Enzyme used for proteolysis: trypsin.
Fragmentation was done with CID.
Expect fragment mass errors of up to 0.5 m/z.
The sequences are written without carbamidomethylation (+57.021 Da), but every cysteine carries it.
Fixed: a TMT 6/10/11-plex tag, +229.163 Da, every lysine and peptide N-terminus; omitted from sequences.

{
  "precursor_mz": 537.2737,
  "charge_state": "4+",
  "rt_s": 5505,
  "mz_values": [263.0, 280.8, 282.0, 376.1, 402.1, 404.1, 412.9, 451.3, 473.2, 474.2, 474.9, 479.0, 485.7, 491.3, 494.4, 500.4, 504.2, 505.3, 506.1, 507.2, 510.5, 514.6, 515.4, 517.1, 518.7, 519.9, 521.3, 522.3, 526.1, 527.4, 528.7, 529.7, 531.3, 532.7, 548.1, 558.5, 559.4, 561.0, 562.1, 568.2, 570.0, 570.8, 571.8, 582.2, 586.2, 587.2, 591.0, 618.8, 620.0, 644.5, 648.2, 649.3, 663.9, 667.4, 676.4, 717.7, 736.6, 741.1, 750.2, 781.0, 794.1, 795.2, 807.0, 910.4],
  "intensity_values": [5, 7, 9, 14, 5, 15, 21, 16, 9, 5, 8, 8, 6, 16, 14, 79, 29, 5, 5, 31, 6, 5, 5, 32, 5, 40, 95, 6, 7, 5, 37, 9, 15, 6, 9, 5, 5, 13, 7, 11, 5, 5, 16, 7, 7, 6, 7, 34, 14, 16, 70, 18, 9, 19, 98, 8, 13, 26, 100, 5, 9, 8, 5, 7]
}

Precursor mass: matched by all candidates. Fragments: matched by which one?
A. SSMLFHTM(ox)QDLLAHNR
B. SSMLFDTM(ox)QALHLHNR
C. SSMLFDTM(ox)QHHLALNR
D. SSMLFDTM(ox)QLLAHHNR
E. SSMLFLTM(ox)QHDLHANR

C

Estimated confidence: very likely, 95%
Peaks accounted for:
| m/z | ion |
|---|---|
| 402.1 | y3 |
| 404.1 | b2 |
| 412.9 | y10+++ |
| 473.2 | y4 |
| 500.4 | y12+++ |
| 507.2 | a3 |
| 521.3 | b11+++ |
| 568.2 | y9++ or y5-H2O |
| 586.2 | y5 |
| 618.8 | y10++ |
| 648.2 | b4 |
| 649.3 | b4 iso1 |
| 667.4 | y11-H2O++ |
| 676.4 | y11++ |
| 741.1 | y12-H2O++ |
| 750.2 | y12++ |
| 781.0 | b11++ |
| 910.4 | b6 |